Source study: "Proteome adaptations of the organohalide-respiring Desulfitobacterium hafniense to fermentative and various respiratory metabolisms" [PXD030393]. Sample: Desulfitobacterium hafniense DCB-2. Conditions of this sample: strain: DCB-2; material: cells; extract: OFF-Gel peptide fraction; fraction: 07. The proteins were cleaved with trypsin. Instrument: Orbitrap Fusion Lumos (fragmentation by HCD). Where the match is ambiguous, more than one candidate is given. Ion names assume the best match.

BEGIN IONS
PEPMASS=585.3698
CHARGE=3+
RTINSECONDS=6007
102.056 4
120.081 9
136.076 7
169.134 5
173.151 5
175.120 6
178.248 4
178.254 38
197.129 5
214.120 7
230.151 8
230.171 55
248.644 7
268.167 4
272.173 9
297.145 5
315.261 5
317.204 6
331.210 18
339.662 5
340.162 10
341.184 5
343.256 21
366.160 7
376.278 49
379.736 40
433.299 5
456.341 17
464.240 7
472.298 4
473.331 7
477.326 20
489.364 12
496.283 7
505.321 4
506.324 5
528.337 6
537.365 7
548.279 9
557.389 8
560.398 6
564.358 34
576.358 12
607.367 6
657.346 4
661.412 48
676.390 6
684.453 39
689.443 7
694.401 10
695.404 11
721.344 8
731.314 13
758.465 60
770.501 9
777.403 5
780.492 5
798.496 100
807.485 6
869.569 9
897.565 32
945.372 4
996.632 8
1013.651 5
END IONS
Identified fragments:
ion	m/z
y(1) +K(+229.16)	376.278
y(2) +T	477.326
y(3) +S	564.358
y(4) +P	661.412
y(4)++	331.210
y(5) +P	758.465
y(5)++	379.736
b(1) +(+229.16)-L	343.256
b(2) +L	456.341
b(4) +EV	684.453
b(5) +N	798.496
b(6) +V	897.565
b(7) +V	996.632
y(9)-H2O++	576.358
b(5)-H2O	780.492
a(1)	315.261
a(3)	557.389
a(5)	770.501
a(6)	869.569
int(VP-CO)	169.134
int(VP)	197.129
int(VN)	214.120
E immonium	102.056
intact tag	230.171
Top hit: (+229.16)-LLEVNVVPPSTK(+229.16)
Estimated confidence: 99%
Modified residues: a TMT 6/10/11-plex tag on the N-terminus and a TMT 6/10/11-plex tag on K12
Formula: C75[13C]8H142N16[15N]2O22
Monoisotopic mass: 1753.0755 Da
Error: +6.9 ppm
Bonds covered: 10 of 11
Protein's organism: Desulfitobacterium hafniense
Measured neutral mass: 1753.088 Da
Order taken from the database: E3-V4